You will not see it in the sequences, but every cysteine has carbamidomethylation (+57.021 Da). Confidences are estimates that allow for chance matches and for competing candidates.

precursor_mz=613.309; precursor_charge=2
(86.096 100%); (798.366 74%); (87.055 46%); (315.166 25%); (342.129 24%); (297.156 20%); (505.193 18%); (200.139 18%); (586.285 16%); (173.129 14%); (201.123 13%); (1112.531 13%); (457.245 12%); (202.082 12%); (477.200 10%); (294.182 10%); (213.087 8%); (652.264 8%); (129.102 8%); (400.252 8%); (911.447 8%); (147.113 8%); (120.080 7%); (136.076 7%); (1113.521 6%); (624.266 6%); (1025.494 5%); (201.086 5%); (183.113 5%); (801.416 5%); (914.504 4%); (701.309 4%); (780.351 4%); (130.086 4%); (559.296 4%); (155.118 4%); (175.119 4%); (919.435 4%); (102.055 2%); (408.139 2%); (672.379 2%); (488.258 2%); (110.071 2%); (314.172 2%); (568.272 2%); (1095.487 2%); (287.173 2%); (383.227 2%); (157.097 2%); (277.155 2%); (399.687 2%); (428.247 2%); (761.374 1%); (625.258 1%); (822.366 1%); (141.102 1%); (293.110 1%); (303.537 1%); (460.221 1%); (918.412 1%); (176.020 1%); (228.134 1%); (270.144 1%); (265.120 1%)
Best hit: ISNIPDEYFK
Reliability: 99%
Mods: none | Molecular formula: C57H84N12O18 | Calculated monoisotopic mass: 1224.6027 Da | Share of listed intensity explained: 87% | Bonds covered: 9 of 9 | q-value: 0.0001 | Protein: Lumican (LUM, P51884) | Protein positions: 217-226 | Observed mass: 1224.603 Da
Assigned peaks: 86.096 (immonium L/I), 798.366 (y(6)), 87.055 (immonium N), 315.166 (b(3)), 342.129 (internal-PDE), 297.156 (b(3)-H2O), 505.193 (internal-PDEY), 200.139 (internal-NI-CO), 586.285 (y(4)), 173.129 (a(2)), 201.123 (b(2)), 1112.531 (y(9)), 457.245 (y(3)), 202.082 (internal-SN), 294.182 (y(2)), 213.087 (internal-PD), 652.264 (internal-PDEYF), 129.102 (y(1)-H2O), 400.252 (a(4)), 911.447 (y(7)), 147.113 (y(1)), 120.080 (immonium F), 136.076 (immonium Y), 1025.494 (y(8)), 183.113 (b(2)-H2O), 701.309 (y(5)), 780.351 (y(6)-H2O), 130.086 (y(1)-NH3), 102.055 (immonium E), 408.139 (internal-DEY), 568.272 (y(4)-H2O), 1095.487 (y(9)-NH3), 287.173 (a(3)), 277.155 (y(2)-NH3), 399.687 (y(6)++), 428.247 (b(4)), 228.134 (internal-NI)

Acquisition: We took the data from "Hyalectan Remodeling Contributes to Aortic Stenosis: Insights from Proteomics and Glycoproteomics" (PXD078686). Organism: Homo sapiens. Human aortic valve leaflets from heart transplant donors (controls) and from patients with calcific aortic valve disease, the latter split into noncalcified and calcified regions, were profiled by extracellular matrix proteomics to study hyalectan remodelling. This dataset holds the guanidine hydrochloride (core matrisome) extracts. Sample conditions: material: aortic valve leaflet; extract: 4 M guanidine hydrochloride extract (core matrisome), deglycosylated. Proteins were proteolysed with trypsin. Fragmentation was carried out by HCD, with Q Exactive HF as the instrument.